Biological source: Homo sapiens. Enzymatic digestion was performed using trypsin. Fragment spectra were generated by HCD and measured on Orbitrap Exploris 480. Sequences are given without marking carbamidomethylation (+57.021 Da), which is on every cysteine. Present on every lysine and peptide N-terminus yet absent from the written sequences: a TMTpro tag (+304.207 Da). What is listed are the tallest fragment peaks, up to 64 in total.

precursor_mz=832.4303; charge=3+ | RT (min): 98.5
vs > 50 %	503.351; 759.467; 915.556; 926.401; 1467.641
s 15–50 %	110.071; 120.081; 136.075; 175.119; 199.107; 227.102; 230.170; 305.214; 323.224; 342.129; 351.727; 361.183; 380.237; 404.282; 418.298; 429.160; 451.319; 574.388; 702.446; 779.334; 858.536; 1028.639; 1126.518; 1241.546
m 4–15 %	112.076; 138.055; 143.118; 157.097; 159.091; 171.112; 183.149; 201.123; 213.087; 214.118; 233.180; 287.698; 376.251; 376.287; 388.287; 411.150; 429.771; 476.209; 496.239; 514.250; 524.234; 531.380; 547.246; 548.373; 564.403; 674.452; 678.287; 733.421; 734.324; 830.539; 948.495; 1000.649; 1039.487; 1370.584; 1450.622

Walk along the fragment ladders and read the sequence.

A precursor at m/z 832.4303 with charge 3+ means a neutral mass of 2494.269 Da.

y ions in order from the C-terminus, measured from water plus a proton (19.018):
y(n) 361.183: +342.165 = a gap that fits R + W (order open)
y(n) 476.209: +115.026 = D
y(n) 547.246: +71.037 = A
y(n) 678.287: +131.041 = M
y(n) 779.334: +101.047 = T
y(n) 926.401: +147.067 = F
y(n) 1039.487: +113.086 = L/I
y(n) 1126.518: +87.031 = S
y(n) 1241.546: +115.028 = D
y(n) 1370.584: +129.038 = E
y(n) 1467.641: +97.057 = P
The last y ion falls 1027.64 short of MH+, which corresponds to a gap (residues unknown)

b-ion ladder, read starting at the N-terminus, from a single proton (1.007):
b1 404.282: +403.275 = V with the terminal +304.21
b2 503.351: +99.069 = V
b3 574.388: +71.037 = A
b4 702.446: +128.058 = Q
b5 759.467: +57.021 = G
b6 858.536: +99.069 = V
b7 915.556: +57.020 = G
b8 1028.639: +113.083 = L/I

Partial sequence: VVAQGVGLPEDSLFTMAD<gap 342.165>. I and L are not distinguished.

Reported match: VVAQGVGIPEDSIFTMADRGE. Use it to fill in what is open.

RGE accounts for the 342.165 gap (calc. 342.165).
The peptide's calculated mass is 2494.270 Da.

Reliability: near certain, 99%
Peak assignments: 361.183 -> y3; 476.209 -> y4; 547.246 -> y5; 678.287 -> y6; 779.334 -> y7; 926.401 -> y8; 1039.487 -> y9; 1126.518 -> y10; 1241.546 -> y11; 1370.584 -> y12; 1467.641 -> y13; 734.324 -> y13^2+; 404.282 -> b1; 503.351 -> b2; 574.388 -> b3; 702.446 -> b4; 759.467 -> b5; 858.536 -> b6; 915.556 -> b7; 1028.639 -> b8; 1450.622 -> y13-17; 376.287 -> a1; 674.452 -> a4; 830.539 -> a6; 1000.649 -> a8; 143.118 -> int. VA-28; 157.097 -> int. GV; 171.112 -> int. VA; 199.107 -> int. PE-28; 201.123 -> int. SI; 214.118 -> int. GVG; 227.102 -> int. PE; 342.129 -> int. PED; 429.160 -> int. PEDS; 120.081 -> F immonium; 305.214 -> tag ion